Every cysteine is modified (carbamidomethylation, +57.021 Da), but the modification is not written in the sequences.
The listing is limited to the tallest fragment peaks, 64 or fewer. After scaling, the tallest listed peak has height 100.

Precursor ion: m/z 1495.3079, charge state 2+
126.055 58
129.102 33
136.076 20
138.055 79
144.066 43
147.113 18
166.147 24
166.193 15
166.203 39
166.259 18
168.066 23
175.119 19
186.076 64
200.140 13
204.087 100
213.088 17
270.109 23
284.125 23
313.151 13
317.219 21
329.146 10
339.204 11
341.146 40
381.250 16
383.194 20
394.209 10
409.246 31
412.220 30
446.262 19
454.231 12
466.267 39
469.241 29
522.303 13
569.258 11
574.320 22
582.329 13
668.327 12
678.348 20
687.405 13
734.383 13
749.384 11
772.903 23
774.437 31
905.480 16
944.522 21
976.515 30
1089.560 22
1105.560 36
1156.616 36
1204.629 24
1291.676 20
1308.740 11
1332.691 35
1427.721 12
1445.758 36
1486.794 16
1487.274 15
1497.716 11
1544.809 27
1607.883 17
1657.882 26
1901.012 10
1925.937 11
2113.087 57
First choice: (pyro)-QALLGPDAKPDELNVIQVEAMSLQEAVK
Estimated confidence: 99%
Monoisotopic mass: 2988.5478 Da | Error: +17.9 ppm | Bond coverage: 18 of 27 | Order not shown by the fragments: Q1-L4, P6-D7, P10-D11, E12-V15, A26-V27
Peak annotations: y1-H2O at 129.102, y1 at 147.113, internal GPD at 270.109, internal PDA at 284.125, y3 at 317.219, internal QEA at 329.146, internal GPDA at 341.146, a4 at 381.250, internal LGPD at 383.194, b4 at 409.246, internal PDAK at 412.220, y4 at 446.262, b5 at 466.267, internal PDELN at 569.258, y5 at 574.320, internal PDELNV at 668.327, b7 at 678.348, y6 at 687.405, b8 at 749.384, b15^2+ at 772.903, y7 at 774.437, y8 at 905.480, y9 at 976.515, b11 at 1089.560, y10 at 1105.560, y21^2+ at 1156.616, y11 at 1204.629, y12 at 1332.691, b14-H2O at 1427.721, y13 at 1445.758, b15 at 1544.809, b16 at 1657.882, y17 at 1901.012, y19 at 2113.087

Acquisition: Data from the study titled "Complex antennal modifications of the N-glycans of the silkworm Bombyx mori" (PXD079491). Source species: Bombyx mori. Conditions of this sample: extract: HILIC glycopeptide enrichment, trypsin in-solution digest. The protease here was trypsin. Mass spectrometer Q Exactive HF, fragmentation HCD.